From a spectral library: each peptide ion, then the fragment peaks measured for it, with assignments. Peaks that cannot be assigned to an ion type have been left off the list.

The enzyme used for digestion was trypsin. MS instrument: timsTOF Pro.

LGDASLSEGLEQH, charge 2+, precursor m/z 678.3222
256.09	3	internal DAS-18
274.10	3	internal DAS
286.14	10	b(3)
329.18	3	a(4)
357.17	2	b(4)
413.17	8	y(3)
416.21	8	a(5)
426.20	10	b(5)-18
444.20	13	b(5)
526.25	11	y(4)
539.28	13	b(6)-18
557.29	7	b(6)
583.28	38	y(5)
626.31	5	b(7)-18
669.82	2	p-17(2+)
695.31	5	y(6)-17
712.32	31	y(6)
755.36	4	b(8)-18
773.36	6	b(8)
781.34	5	y(7)-18
799.35	100	y(7)
830.38	5	b(9)
894.43	3	y(8)-18
912.44	44	y(8)
981.46	7	y(9)-18
999.47	56	y(9)
1053.49	2	y(10)-17
1070.51	3	y(10)
1185.53	4	y(11)
1200.56	3	b(12)
1224.55	7	y(12)-18
1242.56	13	y(12)
1355.63	52	p
ID confidence: confident

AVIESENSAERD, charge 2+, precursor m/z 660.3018
266.18	1	b(3)-18
284.20	6	b(3)
290.14	3	y(2)
330.16	5	internal IES
413.24	7	b(4)
419.19	8	y(3)
566.25	3	y(10)-18(2+)
577.26	22	y(5)
611.29	2	b(6)-18
615.78	2	y(11)-18(2+)
651.30	1	p-18(2+)
674.27	2	y(6)-17
691.29	28	y(6)
743.35	7	b(7)
802.33	4	y(7)-18
820.33	25	y(7)
890.35	11	y(8)-17
907.37	100	y(8)
1018.40	12	y(9)-18
1030.47	2	b(10)
1036.41	67	y(9)
1131.47	2	y(10)-18
1132.49	10	y(10)-17
1133.48	10	y(10)-17 13C
1149.50	75	y(10)
ID confidence: confident